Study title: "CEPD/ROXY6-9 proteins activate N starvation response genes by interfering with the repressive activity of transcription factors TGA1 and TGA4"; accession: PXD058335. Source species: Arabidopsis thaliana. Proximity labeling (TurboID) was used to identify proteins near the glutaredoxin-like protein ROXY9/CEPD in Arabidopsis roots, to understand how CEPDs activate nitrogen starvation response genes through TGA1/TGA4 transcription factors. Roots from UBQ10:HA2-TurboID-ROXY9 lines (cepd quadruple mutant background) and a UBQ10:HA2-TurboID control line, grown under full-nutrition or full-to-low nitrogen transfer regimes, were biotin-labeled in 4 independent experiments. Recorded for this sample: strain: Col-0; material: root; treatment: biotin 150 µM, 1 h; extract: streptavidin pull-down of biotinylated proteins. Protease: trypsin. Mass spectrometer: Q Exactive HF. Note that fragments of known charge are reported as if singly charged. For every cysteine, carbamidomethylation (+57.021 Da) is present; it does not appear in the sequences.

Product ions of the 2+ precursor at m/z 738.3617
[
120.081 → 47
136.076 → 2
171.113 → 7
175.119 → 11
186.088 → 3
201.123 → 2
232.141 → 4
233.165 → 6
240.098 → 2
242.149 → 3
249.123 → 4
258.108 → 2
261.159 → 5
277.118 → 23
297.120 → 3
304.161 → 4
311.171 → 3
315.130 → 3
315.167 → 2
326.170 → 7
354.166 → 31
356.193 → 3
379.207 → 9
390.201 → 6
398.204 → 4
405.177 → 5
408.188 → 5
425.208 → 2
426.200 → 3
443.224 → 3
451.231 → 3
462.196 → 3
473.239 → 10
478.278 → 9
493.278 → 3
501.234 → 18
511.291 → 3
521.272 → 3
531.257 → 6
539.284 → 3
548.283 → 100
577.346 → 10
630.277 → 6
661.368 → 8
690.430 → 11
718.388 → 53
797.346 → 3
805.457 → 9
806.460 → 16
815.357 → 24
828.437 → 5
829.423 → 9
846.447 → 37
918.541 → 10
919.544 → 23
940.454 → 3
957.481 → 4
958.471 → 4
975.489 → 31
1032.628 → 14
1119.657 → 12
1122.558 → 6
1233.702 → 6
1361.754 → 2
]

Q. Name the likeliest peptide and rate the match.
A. [Gln->pyro-Glu]-QELFEQGLPFER
ID confidence: confident

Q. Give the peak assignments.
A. {"175.119": "y1", "304.161": "y2", "451.231": "y3", "548.283": "y4", "661.368": "y5", "718.388": "y6", "846.447": "y7", "975.489": "y8", "1122.558": "y9", "354.166": "b3", "501.234": "b4", "630.277": "b5", "815.357": "b7", "531.257": "y4-NH3", "828.437": "y7-H2O", "829.423": "y7-NH3", "957.481": "y8-H2O", "958.471": "y8-NH3", "797.346": "b7-H2O", "326.170": "a3", "473.239": "a4", "171.113": "int GL", "186.088": "int QG", "233.165": "int LF-CO", "240.098": "int EQ-H2O", "249.123": "int FE-CO", "258.108": "int EQ", "261.159": "int LF", "277.118": "int FE", "297.120": "int EQG-H2O", "315.130": "int EQG", "390.201": "int ELF", "405.177": "int FEQ", "462.196": "int FEQG", "120.081": "imm F"}